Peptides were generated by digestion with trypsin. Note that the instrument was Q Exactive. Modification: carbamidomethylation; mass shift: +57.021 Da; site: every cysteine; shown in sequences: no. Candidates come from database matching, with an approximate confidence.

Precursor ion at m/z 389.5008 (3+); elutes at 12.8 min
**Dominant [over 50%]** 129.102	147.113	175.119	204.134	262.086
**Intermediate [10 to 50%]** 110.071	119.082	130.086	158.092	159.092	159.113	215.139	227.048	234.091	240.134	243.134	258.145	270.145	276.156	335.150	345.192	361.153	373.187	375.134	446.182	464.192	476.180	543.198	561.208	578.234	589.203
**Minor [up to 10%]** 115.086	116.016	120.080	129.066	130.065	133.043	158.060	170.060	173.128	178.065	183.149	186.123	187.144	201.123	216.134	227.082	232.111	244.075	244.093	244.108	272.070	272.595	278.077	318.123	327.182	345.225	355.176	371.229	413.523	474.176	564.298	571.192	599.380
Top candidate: TCVDINECR
Probability: 0.99
PTMs: only the fixed ones; Elemental formula: C44H75N15O18S2; Calculated monoisotopic mass: 1165.4856 Da; Mass error: -4.3 ppm; Intensity explained: 32%; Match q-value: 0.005; Observed mass: 1165.481 Da; Order taken from the database: T1-C2
Assignments:
ion	m/z
immonium C(cam)	133.04
y1-NH3	158.09
y1	175.12
a2	234.09
b2-H2O	244.08
b2	262.09
y2-NH3	318.12
y2	335.15
b3	361.15
CVD internal	375.13
y3-H2O	446.18
y3	464.19
b4	476.18
y4-NH3	561.21
y4	578.23